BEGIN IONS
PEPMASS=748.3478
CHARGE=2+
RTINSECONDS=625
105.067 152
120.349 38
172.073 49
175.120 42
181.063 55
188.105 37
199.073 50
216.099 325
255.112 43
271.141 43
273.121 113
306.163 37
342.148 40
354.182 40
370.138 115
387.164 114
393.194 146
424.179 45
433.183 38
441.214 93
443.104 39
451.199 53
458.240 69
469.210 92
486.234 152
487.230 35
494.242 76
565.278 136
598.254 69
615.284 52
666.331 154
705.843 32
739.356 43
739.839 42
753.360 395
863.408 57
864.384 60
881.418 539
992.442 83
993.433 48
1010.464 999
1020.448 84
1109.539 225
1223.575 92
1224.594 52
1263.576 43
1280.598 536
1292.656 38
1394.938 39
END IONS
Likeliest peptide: SQGNVEQSTATSMR
How sure: 99%
Modified residues: none; Monoisotopic mass: 1494.6733 Da; Bond coverage: 12 of 13; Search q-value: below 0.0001; Source protein: Short-chain dehydrogenase (C3Y92_01135, A0A4P6HGP2); Neutral mass: 1494.681 Da; Order not fixed by the main ion series: S1-Q2
Interpreted peaks:
175.120	y1
306.163	y2
393.194	y3
494.242	y4
565.278	y5
666.331	y6
753.360	y7
881.418	y8
441.214	y8(2+)
1010.464	y9
1109.539	y10
1223.575	y11
1280.598	y12
216.099	b2
273.121	b3
387.164	b4
486.234	b5
863.408	y8-18
993.433	y9-17
1263.576	y12-17
199.073	b2-17
255.112	b3-18
370.138	b4-17
469.210	b5-17
598.254	b6-17
188.105	a2
458.240	a5
739.839	precursor-17(2+)
172.073	GN internal
271.141	GNV internal

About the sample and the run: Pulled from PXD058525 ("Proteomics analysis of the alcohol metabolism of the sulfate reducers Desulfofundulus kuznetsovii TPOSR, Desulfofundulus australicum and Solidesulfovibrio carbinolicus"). The sample: material: cells; genotype: wild type; treatment: electron donor: ethanol; dose: 20 mM; medium: sulfate basal medium with cobalt and vitamin B12; time: mid-exponential phase. The sample was digested using trypsin. Acquisition: HCD on Orbitrap Exploris 480.